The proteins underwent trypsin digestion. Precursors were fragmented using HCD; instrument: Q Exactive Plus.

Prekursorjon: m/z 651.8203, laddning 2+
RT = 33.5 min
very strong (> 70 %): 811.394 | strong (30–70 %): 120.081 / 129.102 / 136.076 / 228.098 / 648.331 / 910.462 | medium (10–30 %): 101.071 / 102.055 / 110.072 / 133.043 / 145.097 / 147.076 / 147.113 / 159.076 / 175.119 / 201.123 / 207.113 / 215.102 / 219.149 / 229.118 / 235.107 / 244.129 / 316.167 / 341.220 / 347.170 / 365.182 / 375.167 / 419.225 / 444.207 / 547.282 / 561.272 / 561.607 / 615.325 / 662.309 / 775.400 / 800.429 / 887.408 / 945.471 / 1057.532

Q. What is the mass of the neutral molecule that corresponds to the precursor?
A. The neutral mass is 1301.626 Da, from (m/z − 1.00728) × 2.

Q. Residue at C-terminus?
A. K = lysine.

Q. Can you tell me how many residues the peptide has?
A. Length: 12 residues.

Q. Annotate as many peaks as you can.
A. 147.113: y1, 419.225: y4, 547.282: y5, 648.331: y6, 811.394: y7, 910.462: y8, 1057.532: y9, 159.076: b2, 129.102: y1-H2O, 228.098: b3-H2O, 375.167: b4-H2O, 207.113: internal SF-CO, 235.107: internal SF, 101.071: immonium Q, 120.081: immonium F, 136.076: immonium Y

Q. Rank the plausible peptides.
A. ASSFVYTQSGQK
Chance of being right: 0.99

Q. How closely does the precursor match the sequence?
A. Against the calculated m/z of 651.8199, the error is +0.7 ppm.

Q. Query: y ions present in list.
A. y1, y4, y5, y6, y7, y8 and y9.

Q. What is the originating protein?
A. Uncharacterized protein (GL50803_0087519, A0A644F557, Giardia intestinalis), residues 109 to 120; it is shared, with other genes numbering 1.